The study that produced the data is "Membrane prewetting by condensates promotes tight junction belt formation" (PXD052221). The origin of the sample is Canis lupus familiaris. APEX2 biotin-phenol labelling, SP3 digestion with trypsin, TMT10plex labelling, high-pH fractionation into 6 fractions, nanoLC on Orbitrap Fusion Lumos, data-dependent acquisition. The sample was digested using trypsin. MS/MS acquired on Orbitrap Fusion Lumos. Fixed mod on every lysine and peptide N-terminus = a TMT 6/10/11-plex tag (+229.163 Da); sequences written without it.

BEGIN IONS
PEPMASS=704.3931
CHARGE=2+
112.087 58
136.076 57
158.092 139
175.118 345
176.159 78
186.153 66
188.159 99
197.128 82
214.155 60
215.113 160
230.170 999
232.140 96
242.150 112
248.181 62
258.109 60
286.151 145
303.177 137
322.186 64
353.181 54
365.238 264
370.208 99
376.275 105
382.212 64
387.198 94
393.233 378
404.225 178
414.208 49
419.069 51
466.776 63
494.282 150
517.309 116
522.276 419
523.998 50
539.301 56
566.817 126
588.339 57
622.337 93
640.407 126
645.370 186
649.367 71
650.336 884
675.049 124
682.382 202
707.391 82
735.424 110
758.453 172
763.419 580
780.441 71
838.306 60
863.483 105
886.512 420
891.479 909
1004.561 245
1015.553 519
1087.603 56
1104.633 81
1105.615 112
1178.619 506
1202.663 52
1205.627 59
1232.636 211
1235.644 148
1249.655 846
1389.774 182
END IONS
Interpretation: YQELQITAGR - 70% / YEQLQITAGR - 25%
These differ by one swap of neighbours.
Measured neutral mass: 1406.772 Da
Fragment matches for the leading candidate:
ion	m/z
immonium R-NH3	112.087
immonium Y	136.076
y1-NH3	158.092
y1	175.118
int(LQ-CO)	214.155
y2-NH3	215.113
tag ion	230.170
y2	232.140
int(LQ)	242.150
int(QE)	258.109
y3-NH3	286.151
y3	303.177
a1	365.238
y4-NH3	387.198
b1	393.233
y4	404.225
y5	517.309
a3	622.337
y6	645.370
b3	650.336
a4	735.424
y7	758.453
b4	763.419
a5	863.483
b5	891.479
b6	1004.561
y9	1015.553
b7-H2O	1087.603
b7	1105.615